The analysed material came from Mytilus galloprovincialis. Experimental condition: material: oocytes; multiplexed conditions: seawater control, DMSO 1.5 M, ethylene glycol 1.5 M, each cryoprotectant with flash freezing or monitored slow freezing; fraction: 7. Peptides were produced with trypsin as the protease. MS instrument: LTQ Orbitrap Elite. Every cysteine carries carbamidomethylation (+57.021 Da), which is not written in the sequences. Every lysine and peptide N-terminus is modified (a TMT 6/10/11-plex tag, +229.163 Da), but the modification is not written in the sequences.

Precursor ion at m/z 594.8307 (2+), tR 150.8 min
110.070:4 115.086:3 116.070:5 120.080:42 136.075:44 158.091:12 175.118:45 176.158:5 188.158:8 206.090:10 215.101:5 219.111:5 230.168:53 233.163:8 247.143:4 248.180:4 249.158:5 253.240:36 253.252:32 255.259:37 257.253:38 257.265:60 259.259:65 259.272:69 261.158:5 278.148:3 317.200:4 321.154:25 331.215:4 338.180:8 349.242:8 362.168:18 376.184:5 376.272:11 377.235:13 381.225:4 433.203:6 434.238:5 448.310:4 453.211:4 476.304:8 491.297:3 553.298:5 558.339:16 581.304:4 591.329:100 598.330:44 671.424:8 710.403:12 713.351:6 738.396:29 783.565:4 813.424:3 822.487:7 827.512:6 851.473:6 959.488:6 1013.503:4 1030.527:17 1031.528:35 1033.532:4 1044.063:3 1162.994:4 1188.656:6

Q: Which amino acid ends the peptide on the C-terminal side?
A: R, arginine.

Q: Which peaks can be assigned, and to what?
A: 175.118: y1 +R; 338.180: y2 +Y; 598.330: y4 +FL; 713.351: y5 +D; 377.235: b1 +F; 476.304: b2 +V; 591.329: b3 +D; 738.396: b4 +F; 851.473: b5 +L; 158.091: y1-17; 321.154: y2-17; 434.238: y3-17; 581.304: y4-17; 349.242: a1; 448.310: a2; 710.403: a4; 1188.656: precursor; 362.168: int. VDF; 376.184: int. DFL; 120.080: imm. F; 136.075: imm. Y; 230.168: cleaved tag

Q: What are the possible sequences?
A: {"FVDFLYR": "99%"}

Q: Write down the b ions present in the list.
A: b1, b2, b3, b4 and b5.

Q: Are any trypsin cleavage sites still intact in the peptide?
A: There are none.